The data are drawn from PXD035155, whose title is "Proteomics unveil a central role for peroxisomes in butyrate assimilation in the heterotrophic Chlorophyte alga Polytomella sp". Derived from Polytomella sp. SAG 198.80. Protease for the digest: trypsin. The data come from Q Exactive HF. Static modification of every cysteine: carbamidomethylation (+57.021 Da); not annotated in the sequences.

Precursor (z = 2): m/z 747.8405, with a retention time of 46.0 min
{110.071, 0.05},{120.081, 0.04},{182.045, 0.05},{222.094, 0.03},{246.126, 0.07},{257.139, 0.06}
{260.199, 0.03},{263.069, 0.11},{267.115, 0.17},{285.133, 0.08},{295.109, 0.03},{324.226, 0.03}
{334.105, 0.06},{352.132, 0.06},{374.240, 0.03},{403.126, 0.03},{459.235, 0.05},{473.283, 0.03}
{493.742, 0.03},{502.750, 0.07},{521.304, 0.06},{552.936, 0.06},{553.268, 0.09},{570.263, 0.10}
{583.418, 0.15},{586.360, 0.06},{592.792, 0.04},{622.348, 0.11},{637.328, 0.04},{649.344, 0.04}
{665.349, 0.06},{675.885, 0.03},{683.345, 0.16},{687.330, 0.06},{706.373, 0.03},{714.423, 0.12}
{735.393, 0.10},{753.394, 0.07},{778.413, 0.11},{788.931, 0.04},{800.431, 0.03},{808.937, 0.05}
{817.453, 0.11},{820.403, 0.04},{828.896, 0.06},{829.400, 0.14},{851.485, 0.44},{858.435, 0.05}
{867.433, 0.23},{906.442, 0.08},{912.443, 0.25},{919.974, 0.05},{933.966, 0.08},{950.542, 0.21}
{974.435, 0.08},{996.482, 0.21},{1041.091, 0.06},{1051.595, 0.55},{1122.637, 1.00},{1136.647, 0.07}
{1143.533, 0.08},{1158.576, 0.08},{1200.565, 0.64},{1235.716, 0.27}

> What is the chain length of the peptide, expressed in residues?
Length: 12 residues.

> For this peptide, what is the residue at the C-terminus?
It is lysine (K).

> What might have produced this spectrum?
1. MYGFENMTFNIK [99%]

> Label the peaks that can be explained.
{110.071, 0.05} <?>,{120.081, 0.04} <imm F>,{182.045, 0.05} <?>,{222.094, 0.03} <?>,{246.126, 0.07} <?>,{257.139, 0.06} <?>
{260.199, 0.03} <y2>,{263.069, 0.11} <?>,{267.115, 0.17} <a2>,{285.133, 0.08} <?>,{295.109, 0.03} <b2>,{324.226, 0.03} <?>
{334.105, 0.06} <?>,{352.132, 0.06} <b3>,{374.240, 0.03} <y3>,{403.126, 0.03} <?>,{459.235, 0.05} <?>,{473.283, 0.03} <?>
{493.742, 0.03} <?>,{502.750, 0.07} <?>,{521.304, 0.06} <y4>,{552.936, 0.06} <?>,{553.268, 0.09} <?>,{570.263, 0.10} <?>
{583.418, 0.15} <?>,{586.360, 0.06} <?>,{592.792, 0.04} <?>,{622.348, 0.11} <y5>,{637.328, 0.04} <?>,{649.344, 0.04} <?>
{665.349, 0.06} <?>,{675.885, 0.03} <?>,{683.345, 0.16} <?>,{687.330, 0.06} <?>,{706.373, 0.03} <?>,{714.423, 0.12} <?>
{735.393, 0.10} <y6-H2O>,{753.394, 0.07} <y6>,{778.413, 0.11} <?>,{788.931, 0.04} <?>,{800.431, 0.03} <?>,{808.937, 0.05} <?>
{817.453, 0.11} <?>,{820.403, 0.04} <?>,{828.896, 0.06} <?>,{829.400, 0.14} <?>,{851.485, 0.44} <?>,{858.435, 0.05} <?>
{867.433, 0.23} <y7>,{906.442, 0.08} <?>,{912.443, 0.25} <?>,{919.974, 0.05} <?>,{933.966, 0.08} <?>,{950.542, 0.21} <?>
{974.435, 0.08} <?>,{996.482, 0.21} <y8>,{1041.091, 0.06} <?>,{1051.595, 0.55} <?>,{1122.637, 1.00} <?>,{1136.647, 0.07} <?>
{1143.533, 0.08} <y9>,{1158.576, 0.08} <?>,{1200.565, 0.64} <y10>,{1235.716, 0.27} <?>

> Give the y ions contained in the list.
y2, y3, y4, y5, y6, y7, y8, y9 and y10.

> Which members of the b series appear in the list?
b2 and b3.